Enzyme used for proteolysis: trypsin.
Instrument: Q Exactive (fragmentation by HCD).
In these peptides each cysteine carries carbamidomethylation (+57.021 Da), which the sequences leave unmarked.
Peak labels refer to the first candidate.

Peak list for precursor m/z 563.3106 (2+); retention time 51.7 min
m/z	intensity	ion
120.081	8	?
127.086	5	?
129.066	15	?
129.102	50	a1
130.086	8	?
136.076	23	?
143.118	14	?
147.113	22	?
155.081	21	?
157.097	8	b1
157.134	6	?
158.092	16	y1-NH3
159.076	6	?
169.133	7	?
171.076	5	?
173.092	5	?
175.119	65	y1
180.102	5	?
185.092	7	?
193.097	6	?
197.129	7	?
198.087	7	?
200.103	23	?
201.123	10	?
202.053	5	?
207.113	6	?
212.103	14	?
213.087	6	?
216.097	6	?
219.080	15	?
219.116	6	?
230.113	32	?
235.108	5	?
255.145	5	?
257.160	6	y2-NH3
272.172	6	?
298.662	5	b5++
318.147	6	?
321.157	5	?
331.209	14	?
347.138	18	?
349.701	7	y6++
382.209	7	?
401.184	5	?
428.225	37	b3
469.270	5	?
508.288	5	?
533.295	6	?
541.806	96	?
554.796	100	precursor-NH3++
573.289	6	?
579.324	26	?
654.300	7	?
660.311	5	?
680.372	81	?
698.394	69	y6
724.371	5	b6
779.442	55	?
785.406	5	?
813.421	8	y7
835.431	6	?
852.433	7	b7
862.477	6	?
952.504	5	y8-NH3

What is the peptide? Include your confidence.
(carb)-LRDPAQQVR, probability 0.85 or other, probability 0.15

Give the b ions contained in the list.
b1, b3, b5, b6 and b7.

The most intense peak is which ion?
m/z: 554.796 | Ion: precursor-NH3++ | Description: the whole peptide after loss of ammonia

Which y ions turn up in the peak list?
y1, y6 and y7.

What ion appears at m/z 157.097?
m/z 157.097 is assigned as b1, that is, the first residue (L), charge 1+.